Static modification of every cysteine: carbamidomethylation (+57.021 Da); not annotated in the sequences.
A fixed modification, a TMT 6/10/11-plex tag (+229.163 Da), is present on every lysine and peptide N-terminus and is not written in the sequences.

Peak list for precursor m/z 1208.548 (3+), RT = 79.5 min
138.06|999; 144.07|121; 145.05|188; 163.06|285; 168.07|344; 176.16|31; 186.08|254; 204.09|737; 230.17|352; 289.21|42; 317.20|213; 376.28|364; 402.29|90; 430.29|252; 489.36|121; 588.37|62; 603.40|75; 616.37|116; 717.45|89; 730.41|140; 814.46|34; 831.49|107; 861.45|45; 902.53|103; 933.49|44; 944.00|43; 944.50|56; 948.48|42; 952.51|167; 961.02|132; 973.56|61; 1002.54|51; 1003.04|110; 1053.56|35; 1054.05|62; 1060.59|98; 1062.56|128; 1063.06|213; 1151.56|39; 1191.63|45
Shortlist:
1. SLWN(+1702.58)MSAANNNIK: strong
Modified residues: an N-glycan of composition HexNAc2Hex8 on N4; Theoretical neutral mass: 3622.6106 Da; Intensity explained: 83%; Backbone bonds with an ion: 12 of 12; Taxon: Mus musculus; Neutral mass: 3622.622 Da
Ions assigned: 138.06 HexNAc fragment | 144.07 HexNAc fragment | 168.07 HexNAc-2H2O | 186.08 HexNAc-H2O | 204.09 HexNAc | 230.17 intact tag | 289.21 a1 | 317.20 b1 | 376.28 y1 | 402.29 a2 | 430.29 b2 | 489.36 y2 | 588.37 a3 | 603.40 y3 | 616.37 b3 | 717.45 y4 | 730.41 b4 | 814.46 y5-NH3 | 831.49 y5 | 861.45 b5 | 902.53 y6 | 948.48 b6 | 961.02 Y0^2+ | 973.56 y7 | 1060.59 y8 | 1062.56 Y1^2+ | 1063.06 Y1^2+ 13C | 1191.63 y9

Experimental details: Sample from Mus musculus. Sample conditions: material: spinal cord, Triton X-100 insoluble fraction; extract: 0.5% Triton X-100 insoluble fraction. Proteins were digested with trypsin. These spectra were measured on Orbitrap Fusion Lumos.